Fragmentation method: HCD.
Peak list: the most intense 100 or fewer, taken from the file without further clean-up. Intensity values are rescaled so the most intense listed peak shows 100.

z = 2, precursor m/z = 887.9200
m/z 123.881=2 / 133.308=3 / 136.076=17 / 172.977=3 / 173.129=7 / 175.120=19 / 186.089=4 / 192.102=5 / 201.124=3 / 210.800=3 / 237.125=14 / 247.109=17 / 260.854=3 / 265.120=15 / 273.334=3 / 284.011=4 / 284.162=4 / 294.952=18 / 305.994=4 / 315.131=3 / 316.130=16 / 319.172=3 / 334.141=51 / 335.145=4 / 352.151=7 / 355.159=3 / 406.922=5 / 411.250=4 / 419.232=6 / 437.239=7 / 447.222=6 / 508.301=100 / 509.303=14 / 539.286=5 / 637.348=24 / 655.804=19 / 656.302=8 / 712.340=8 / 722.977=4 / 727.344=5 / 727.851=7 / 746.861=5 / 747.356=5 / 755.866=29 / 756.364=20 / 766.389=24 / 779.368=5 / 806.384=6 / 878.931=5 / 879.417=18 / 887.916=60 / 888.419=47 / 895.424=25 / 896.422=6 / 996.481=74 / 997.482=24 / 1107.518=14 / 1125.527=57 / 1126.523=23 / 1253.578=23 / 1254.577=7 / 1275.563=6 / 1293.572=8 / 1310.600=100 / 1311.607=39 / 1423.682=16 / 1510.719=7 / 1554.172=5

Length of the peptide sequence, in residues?
The peptide has 15 residues.

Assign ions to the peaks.
* 175.12 = y1
* 411.25 = y3
* 508.30 = y4
* 637.35 = y5
* 766.39 = y6
* 895.42 = y7
* 996.48 = y8
* 1125.53 = y9
* 1253.58 = y10
* 1310.60 = y11
* 655.80 = y11^2
* 1423.68 = y12
* 712.34 = y12^2
* 1510.72 = y13
* 755.87 = y13^2
* 806.38 = y14^2
* 265.12 = b2
* 352.15 = b3
* 779.37 = b7
* 1107.52 = y9-H2O
* 1293.57 = y11-NH3
* 746.86 = y13-H2O^2
* 247.11 = b2-H2O
* 334.14 = b3-H2O
* 447.22 = b4-H2O
* 237.13 = a2
* 879.42 = parent-NH3^2
* 887.92 = parent^2
* 173.13 = SL-CO internal
* 186.09 = GQ internal
* 201.12 = SL internal
* 315.13 = GQE internal
* 136.08 = immonium Y
* 335.15 = b3-H2O isotope
* 509.30 = y4 isotope
* 656.30 = y11^2 isotope
* 756.36 = y13^2 isotope
* 888.42 = parent^2 isotope
* 896.42 = y7 isotope
* 997.48 = y8 isotope
* 1126.52 = y9 isotope
* 1254.58 = y10 isotope
* 1311.61 = y11 isotope

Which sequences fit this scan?
YTSLGQETEEEPHVR [99%]

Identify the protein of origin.
Solute carrier family 35 member F1 (SLC35F1, Q5T1Q4), residues 392 to 406.